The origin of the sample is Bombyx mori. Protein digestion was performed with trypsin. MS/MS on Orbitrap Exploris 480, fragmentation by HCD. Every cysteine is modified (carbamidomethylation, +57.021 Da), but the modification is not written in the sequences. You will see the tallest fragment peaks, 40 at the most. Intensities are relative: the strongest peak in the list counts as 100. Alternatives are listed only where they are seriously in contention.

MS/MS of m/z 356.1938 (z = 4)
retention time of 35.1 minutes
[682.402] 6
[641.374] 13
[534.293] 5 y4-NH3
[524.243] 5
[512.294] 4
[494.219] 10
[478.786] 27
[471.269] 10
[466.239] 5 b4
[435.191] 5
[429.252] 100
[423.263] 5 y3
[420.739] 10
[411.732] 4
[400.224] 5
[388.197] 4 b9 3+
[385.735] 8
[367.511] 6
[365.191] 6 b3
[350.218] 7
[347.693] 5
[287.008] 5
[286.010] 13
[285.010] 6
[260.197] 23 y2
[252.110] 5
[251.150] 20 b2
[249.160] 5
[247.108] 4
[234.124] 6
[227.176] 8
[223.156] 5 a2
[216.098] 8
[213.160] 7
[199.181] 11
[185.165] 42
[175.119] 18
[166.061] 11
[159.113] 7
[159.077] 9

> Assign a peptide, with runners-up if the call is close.
  IHNTKYNQYLK - 99%

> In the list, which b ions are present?
b2, b3, b4 and b9.

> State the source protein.
Low molecular mass lipoprotein PBMHPC-23 (P09338), residues 167 to 177 (not unique: other genes encoding it, 4).

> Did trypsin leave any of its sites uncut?
1, on the C-terminal side of K5.

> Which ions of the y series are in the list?
y2 and y3.